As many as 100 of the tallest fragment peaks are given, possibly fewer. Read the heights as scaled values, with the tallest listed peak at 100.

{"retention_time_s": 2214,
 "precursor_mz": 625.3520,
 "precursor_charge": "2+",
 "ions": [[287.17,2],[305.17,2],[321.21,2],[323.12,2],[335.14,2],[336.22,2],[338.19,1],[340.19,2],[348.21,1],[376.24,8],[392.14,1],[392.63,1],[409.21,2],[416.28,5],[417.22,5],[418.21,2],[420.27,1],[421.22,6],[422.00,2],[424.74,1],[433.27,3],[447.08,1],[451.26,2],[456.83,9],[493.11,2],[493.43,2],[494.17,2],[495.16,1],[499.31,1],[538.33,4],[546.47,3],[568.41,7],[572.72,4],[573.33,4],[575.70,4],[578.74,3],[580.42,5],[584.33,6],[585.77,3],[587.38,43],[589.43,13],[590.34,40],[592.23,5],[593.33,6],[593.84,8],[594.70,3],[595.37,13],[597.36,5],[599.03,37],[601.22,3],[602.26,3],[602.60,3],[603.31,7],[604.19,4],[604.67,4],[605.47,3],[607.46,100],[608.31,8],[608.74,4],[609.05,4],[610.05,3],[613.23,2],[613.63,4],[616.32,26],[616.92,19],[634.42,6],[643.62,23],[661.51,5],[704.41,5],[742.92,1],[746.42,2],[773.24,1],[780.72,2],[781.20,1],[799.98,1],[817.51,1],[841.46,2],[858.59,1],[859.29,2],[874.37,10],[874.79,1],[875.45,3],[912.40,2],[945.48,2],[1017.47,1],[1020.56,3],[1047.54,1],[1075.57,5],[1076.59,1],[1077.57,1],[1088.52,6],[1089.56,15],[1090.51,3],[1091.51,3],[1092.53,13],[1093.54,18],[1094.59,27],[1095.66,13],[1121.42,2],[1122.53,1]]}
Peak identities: 874.37 [y8], 376.24 [b1], 433.27 [b2], 704.41 [b5], 841.46 [b6], 912.40 [b7], 456.83 [b7++], 1075.57 [b8], 321.21 [y2-NH3], 587.38 [b4-H2O], 616.32 [precursor-H2O++], 1076.59 [b8 isotope]
Best match: [+304.2071]-AGATVHAYR - 0.99
PTMs: a TMTpro tag on the N-terminus
Molecular formula: C49[13C]7H89N15[15N]2O15
Share of listed intensity explained: 17%
Bonds covered: 6 of 8
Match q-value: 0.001
From protein: Carboxylesterase type B (KY5_0459c, A0A291Q1T8)
Position in protein: 321-329
Order taken from the database: A3-V5

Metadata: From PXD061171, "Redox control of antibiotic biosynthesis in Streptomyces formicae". The sample was prepared from Streptomyces formicae. The sample: material: whole-cell biomass; medium: SFM agar; time: 5 days growth. Proteolysis: trypsin. For these measurements the instrument was Orbitrap Eclipse and fragmentation was done by CID. Fragments were measured at unit resolution, so match them within 0.5 m/z.